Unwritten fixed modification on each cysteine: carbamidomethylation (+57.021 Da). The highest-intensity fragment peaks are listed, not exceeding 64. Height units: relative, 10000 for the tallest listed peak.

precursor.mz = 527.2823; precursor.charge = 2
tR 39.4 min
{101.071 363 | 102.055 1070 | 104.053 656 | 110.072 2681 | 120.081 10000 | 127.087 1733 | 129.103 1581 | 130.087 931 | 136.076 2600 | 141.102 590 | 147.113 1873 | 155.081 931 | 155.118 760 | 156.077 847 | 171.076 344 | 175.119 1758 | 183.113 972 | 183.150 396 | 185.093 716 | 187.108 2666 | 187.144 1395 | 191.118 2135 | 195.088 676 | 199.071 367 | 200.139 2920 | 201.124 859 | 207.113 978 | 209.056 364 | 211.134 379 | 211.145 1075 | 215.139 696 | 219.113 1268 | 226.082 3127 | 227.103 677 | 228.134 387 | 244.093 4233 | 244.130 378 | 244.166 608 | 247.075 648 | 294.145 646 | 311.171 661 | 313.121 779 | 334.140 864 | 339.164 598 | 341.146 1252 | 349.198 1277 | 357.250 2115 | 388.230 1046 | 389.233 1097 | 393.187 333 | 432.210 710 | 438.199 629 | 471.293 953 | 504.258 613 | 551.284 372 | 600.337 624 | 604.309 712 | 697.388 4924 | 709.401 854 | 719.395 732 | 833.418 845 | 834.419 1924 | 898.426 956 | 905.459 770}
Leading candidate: ENIPENPLK
Confidence in the match: secure
Also possible: none
Monoisotopic mass: 1052.5502 Da
Intensity explained: 31%
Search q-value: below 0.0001
Neutral mass: 1052.550 Da
Peptide ends: one end was not made by the enzyme
Residues the ladder does not order: E1-N2, P7-L8
Peak identities: a_1 at 102.06, y_1-H2O at 129.10, y_1-NH3 at 130.09, y_1 at 147.11, b_2-H2O at 226.08, b_2 at 244.09, b_3-H2O at 339.16, internal PEN at 341.15, y_6(2+) at 349.20, y_3 at 357.25, internal PENP at 438.20, y_4 at 471.29, internal PENPL at 551.28, y_5 at 600.34, y_6 at 697.39

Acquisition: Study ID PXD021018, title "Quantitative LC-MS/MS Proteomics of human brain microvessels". Biological source: Homo sapiens. The sample: material: brain microvessels; extract: tryptic peptides (FASP). The proteins had been digested by trypsin. Instrument: Q Exactive HF (fragmentation by HCD).